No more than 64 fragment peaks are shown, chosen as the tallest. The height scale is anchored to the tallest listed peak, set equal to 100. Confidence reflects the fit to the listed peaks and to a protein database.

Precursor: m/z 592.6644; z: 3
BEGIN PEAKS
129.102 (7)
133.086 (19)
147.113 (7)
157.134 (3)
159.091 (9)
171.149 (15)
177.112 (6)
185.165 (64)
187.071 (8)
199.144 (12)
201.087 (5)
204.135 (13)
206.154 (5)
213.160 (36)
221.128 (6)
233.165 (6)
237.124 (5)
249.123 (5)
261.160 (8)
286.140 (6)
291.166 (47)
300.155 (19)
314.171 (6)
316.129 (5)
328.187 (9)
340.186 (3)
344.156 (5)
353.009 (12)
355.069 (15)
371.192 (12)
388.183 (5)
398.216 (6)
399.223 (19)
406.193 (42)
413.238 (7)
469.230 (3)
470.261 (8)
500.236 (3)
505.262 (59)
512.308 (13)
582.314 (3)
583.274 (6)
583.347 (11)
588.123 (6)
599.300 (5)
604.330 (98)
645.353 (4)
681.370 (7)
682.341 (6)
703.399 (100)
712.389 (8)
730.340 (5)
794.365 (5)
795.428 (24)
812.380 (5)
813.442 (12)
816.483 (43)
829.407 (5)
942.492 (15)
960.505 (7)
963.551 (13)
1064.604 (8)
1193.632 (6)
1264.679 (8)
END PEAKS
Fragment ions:
y1 +K: 147.113
y2 +G: 204.135
y3 +S: 291.166
y4 +D: 406.193
y5 +V: 505.262
y6 +V: 604.330
y7 +V: 703.399
y8 +L: 816.483
y9 +F: 963.551
y10 +T: 1064.604
y11 +E: 1193.632
y12 +A: 1264.679
b2 +IV: 213.160
b3 +D: 328.187
b4 +A: 399.223
b5 +L: 512.308
b6 +A: 583.347
b7 +E: 712.389
b8 +T: 813.442
b9 +F: 960.505
y1-H2O: 129.102
y4-H2O: 388.183
b8-H2O: 795.428
b9-H2O: 942.492
a2: 185.165
VV-CO internal: 171.149
DA internal: 187.071
VV internal: 199.144
AE internal: 201.087
TF-CO internal: 221.128
FL-CO internal: 233.165
TF internal: 249.123
FL internal: 261.160
VDA internal: 286.140
DAL internal: 300.155
LAE internal: 314.171
DALA internal: 371.192
VVVD internal: 413.238
Proposed peptide: IVDALAETFLVVVDSGK
Match probability: 99%
Other contenders: none in contention
Theoretical neutral mass: 1774.9717 Da | Error: -0.2 ppm | Explained intensity: 83% | Cleavages seen: 15 of 16 | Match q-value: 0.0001 | Protein: Ribose-5-phosphate isomerase A (rpiA, Q55766) | Position in protein: 113-129 | Observed mass: 1774.971 Da

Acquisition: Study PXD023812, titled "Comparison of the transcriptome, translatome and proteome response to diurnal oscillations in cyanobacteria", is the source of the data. Organism of origin: Synechocystis sp. PCC 6803 substr. GT-I. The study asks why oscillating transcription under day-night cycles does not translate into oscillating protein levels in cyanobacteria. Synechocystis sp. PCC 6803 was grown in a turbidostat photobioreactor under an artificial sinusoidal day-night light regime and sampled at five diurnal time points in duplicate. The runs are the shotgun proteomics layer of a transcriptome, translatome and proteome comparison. Sample details: strain: PCC 6803 substrain GT-I; material: cells; medium: BG-11; setting: turbidostat photobioreactor, artificial day-night light regime, 7% CO2. The peptides come from proteins digested with trypsin. These are HCD spectra acquired on Q Exactive HF.